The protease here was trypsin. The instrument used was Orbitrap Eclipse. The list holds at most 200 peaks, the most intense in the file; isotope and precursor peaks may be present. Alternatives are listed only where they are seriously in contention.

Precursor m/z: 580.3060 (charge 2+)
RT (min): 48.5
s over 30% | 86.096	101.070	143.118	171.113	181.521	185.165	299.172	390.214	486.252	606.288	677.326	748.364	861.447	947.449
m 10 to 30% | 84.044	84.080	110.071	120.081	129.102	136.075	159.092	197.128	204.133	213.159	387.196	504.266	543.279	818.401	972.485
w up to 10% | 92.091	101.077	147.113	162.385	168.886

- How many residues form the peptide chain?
  Number of residues: 11.

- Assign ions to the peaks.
  y(1) +K = 147.113; y(2) +G = 204.133; y(3) +W = 390.214; y(5) +SE = 606.288; y(6) +A = 677.326; y(7) +A = 748.364; y(8) +L = 861.447; b(2) +AV = 171.113; b(3) +Q = 299.172; y(1)-H2O = 129.102; y(9)-NH3 = 972.485; y(9)-H2O 2+ = 486.252; a(2) = 143.118; imm E-H2O = 84.044; imm K-NH3 = 84.080; imm L/I = 86.096; imm Q = 101.070; imm W = 159.092

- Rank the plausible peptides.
  AVQLAASEWGK, 90%

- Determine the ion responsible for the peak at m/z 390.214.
  m/z 390.214 corresponds to y(3), i.e. the last 3 residues (WGK), charge 1+.

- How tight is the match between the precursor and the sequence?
  Taking 580.3089 as the calculated m/z, the error equals -5.1 ppm.